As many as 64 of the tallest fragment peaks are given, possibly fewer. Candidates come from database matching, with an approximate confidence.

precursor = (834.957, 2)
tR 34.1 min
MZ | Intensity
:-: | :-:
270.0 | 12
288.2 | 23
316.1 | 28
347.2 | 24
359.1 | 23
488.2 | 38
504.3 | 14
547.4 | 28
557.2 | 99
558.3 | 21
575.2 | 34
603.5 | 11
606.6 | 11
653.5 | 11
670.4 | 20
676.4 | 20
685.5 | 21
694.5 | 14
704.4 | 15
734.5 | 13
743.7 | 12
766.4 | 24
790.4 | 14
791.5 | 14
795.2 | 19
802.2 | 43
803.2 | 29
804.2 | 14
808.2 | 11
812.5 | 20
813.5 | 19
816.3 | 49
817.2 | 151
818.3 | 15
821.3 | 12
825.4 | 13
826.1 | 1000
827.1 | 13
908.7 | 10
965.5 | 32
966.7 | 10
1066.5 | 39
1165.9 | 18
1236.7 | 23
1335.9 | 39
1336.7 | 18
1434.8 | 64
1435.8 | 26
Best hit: HPVVAVTGSSGAGTTTVK, probable
PTMs: none
Molecular formula: C71H121N21O25
Calculated mass: 1667.8842 Da
Bond coverage: 7 of 17
Protein match: Phosphoribulokinase (BAE27_08340, A0A1E7YM60)
Position in protein: 5-22
Neutral mass: 1667.899 Da
Order taken from the database: A5-V6, G8-S10, G11-T15, T16-K18
Peak identities: 316.1 [b3-H2O]; 347.2 [y3]; 734.5 [y8]; 766.4 [y17++]; 826.1 [parent-H2O++]; 965.5 [y11]; 966.7 [y11 iso1]; 1066.5 [y12]; 1236.7 [y14]; 1434.8 [y16]; 1435.8 [y16 iso1]

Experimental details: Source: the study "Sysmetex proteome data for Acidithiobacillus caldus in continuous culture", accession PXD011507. The sample originates from Acidithiobacillus caldus. Sample conditions: strain: DSM 8584; genome: GCF_000175575.2; setting: axenic continuous culture, 38 °C; medium: Mackintosh basal salt medium with 5 mM potassium tetrathionate, pH 2.0. Proteins were cut into peptides with trypsin. The fragmentation method was CID, and the measurements were made on LTQ Orbitrap Elite. MS2 resolution: low (0.5 m/z tolerance).